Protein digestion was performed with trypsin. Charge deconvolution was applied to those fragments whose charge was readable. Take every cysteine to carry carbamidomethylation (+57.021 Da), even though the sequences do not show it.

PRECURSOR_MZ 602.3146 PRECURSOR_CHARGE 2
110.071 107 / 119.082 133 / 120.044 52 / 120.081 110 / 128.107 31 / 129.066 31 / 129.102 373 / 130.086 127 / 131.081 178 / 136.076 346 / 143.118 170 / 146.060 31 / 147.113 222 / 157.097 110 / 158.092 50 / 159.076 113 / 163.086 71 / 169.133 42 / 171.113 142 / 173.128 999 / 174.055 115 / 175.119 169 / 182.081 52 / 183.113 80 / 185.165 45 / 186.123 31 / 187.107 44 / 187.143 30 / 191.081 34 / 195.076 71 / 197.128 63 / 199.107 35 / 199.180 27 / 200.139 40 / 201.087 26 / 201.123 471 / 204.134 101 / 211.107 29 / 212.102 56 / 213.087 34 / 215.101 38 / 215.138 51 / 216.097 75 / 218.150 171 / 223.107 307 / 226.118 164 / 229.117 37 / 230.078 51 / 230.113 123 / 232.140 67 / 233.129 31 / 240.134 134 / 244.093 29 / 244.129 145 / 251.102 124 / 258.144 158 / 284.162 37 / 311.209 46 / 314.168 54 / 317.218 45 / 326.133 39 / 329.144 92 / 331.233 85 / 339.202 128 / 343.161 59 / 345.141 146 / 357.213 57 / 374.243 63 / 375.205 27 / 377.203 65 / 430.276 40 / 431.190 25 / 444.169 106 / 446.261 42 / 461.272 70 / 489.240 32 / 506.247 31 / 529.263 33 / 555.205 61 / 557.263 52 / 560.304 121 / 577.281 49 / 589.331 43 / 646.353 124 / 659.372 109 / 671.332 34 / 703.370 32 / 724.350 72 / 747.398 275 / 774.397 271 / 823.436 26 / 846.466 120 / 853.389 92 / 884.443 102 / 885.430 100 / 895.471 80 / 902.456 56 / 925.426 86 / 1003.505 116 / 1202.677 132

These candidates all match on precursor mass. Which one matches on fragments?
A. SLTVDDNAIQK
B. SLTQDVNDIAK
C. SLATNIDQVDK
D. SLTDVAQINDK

The answer is B.

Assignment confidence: 99%
Marked peaks:
- 173.128: a2
- 201.123: b2
- 129.102: y1-H2O
- 774.397: y7
- 147.113: y1
- 218.150: y2
- 345.141: TQD internal
- 130.086: y1-NH3
- 560.304: y5
- 1003.505: y9
- 659.372: y6
- 444.169: DVND internal
- 884.443: y8-H2O
- 885.430: y8-NH3
- 329.144: DVN internal
- 331.233: y3
- 183.113: b2-H2O
- 343.161: QDV internal
- 902.456: y8
- 446.261: y4
- 200.139: y2-H2O
- 284.162: b3-H2O